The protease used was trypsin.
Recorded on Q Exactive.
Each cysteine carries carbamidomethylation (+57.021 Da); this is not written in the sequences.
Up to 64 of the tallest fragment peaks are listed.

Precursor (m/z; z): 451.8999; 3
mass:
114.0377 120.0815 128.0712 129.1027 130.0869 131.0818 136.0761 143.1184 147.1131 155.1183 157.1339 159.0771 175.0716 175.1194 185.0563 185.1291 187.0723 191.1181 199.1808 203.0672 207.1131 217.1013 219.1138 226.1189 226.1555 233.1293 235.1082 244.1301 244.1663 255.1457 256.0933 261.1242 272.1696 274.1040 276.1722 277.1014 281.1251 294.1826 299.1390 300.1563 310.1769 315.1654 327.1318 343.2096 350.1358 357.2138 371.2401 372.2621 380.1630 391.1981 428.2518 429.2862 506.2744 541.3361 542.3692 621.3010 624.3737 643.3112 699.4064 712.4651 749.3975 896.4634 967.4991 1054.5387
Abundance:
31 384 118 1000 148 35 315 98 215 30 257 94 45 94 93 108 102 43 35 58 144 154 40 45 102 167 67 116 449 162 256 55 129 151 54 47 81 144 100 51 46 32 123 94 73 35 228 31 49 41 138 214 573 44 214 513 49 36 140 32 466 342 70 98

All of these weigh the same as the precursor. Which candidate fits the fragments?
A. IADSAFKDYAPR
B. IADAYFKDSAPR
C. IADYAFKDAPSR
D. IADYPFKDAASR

Candidate A: IADSAFKDYAPR. Series b and y, matched ions: 11 for A, 6 for B, 4 for C and 4 for D.

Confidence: secure, 99%
What each peak is:
m/z 506.27: y4
m/z 621.30: y5
m/z 749.40: y6
m/z 120.08: imm. F
m/z 896.46: y7
m/z 136.08: imm. Y
m/z 157.13: a2
m/z 256.09: int(ADS-H2O)
m/z 255.15: y2-NH3
m/z 274.10: int(ADS)
m/z 272.17: y2
m/z 185.13: b2
m/z 1054.54: y9
m/z 343.21: y3
m/z 175.12: y1
m/z 350.14: int(DYA)
m/z 967.50: y8
m/z 300.16: b3
m/z 391.20: int(FKD)
Probably co-isolated: KDLAITGIIGKPK, 3+, precursor 451.96. Ions: y1 147.11, b2 244.13, y2 244.17, b3 357.21, y3 372.26, b4 428.25, y4 429.29, b5 541.34, y5 542.37, b7 699.41